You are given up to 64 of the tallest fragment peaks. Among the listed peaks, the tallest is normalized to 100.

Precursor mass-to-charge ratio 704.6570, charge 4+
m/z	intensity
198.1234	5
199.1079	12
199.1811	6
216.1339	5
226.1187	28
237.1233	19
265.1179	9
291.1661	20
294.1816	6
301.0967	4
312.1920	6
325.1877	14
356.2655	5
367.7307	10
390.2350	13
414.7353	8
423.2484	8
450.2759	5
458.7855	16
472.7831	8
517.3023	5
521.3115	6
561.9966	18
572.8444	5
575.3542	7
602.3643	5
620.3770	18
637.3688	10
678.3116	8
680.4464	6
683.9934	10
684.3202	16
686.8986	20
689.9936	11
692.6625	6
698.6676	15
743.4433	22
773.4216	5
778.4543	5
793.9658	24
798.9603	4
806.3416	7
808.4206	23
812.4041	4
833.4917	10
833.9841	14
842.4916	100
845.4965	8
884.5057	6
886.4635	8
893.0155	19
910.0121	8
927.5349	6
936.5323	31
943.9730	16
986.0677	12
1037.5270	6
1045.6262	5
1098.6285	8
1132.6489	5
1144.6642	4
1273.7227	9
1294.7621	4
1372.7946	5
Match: YTKKVPQVSTPTLVEVSRNLGKVGSK
Posterior probability: 99%
Formula: C125H215N35O38 | Theoretical neutral mass: 2814.5967 Da | Matched intensity: 71% | Cleavages seen: 15 of 25 | From protein: Albumin (ALB, P02768) | Location: 435-460 | Protein's organism: Homo sapiens | Observed mass: 2814.599 Da | Residues the ladder does not order: Y1-T2, P6-Q7, V16-L20, G21-K22, G24-K26
Fragment matches: 198.1234 int PQ-CO, 199.1079 int TP, 216.1339 y2-H2O, 226.1187 int PQ, 237.1233 a2, 265.1179 b2, 291.1661 y3, 294.1816 int PTL-H2O, 312.1920 int PTL, 325.1877 int VPQ, 356.2655 int KKV, 390.2350 y4, 414.7353 b7-NH3^2, 423.2484 b7^2, 472.7831 b8^2, 521.3115 b4, 561.9966 y16^3, 572.8444 y11^2, 575.3542 y6, 602.3643 b5-H2O, 620.3770 b5, 637.3688 y12^2, 686.8986 y13^2, 743.4433 y14^2, 793.9658 y15^2, 833.4917 y16-H2O^2, 833.9841 y16-NH3^2, 842.4916 y16^2, 845.4965 b7, 884.5057 y17-NH3^2, 893.0155 y17^2, 927.5349 b8-NH3, 936.5323 y18^2, 986.0677 y19^2, 1098.6285 y21^2, 1132.6489 b10, 1273.7227 y12, 1372.7946 y13

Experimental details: Taxon: Homo sapiens. Conditions of this sample: strain: primary adipose-derived stem cells; medium: StemPro E8 serum- and albumin-free medium; time: 24 h preconditioning; method: nanoUPLC C18 reversed phase, Q Exactive Plus, positive mode, label-free. Protease for the digest: trypsin. Note that fragmentation was by HCD.